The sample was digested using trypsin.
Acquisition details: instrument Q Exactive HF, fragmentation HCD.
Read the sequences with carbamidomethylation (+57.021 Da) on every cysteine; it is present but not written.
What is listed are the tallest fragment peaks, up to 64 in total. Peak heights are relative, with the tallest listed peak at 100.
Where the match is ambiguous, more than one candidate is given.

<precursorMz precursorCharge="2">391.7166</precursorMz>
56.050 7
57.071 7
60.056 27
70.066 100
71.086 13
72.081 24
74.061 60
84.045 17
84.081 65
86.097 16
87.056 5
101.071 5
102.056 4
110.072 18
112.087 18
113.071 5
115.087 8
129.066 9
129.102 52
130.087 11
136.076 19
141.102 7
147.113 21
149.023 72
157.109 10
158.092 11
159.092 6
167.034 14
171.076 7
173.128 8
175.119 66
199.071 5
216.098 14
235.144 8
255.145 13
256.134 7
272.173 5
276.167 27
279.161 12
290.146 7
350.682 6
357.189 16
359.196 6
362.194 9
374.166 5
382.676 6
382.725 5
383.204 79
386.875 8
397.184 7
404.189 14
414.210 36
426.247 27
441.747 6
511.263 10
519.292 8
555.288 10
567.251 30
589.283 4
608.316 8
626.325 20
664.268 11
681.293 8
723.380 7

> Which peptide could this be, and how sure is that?
* RAEGPPR | 99%

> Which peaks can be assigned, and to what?
175.119 = y1, 272.173 = y2, 426.247 = y4, 555.288 = y5, 626.325 = y6, 357.189 = b3, 414.210 = b4, 511.263 = b5, 256.134 = b5^2, 608.316 = b6, 157.109 = y1-18, 158.092 = y1-17, 255.145 = y2-17, 397.184 = b4-17, 383.204 = p-17^2, 70.066 = immonium P, 84.045 = immonium E-18, 102.056 = immonium E, 112.087 = immonium R-17

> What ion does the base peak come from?
m/z 70.066 is identified as immonium P, representing the immonium ion of proline.

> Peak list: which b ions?
b3, b4, b5 and b6.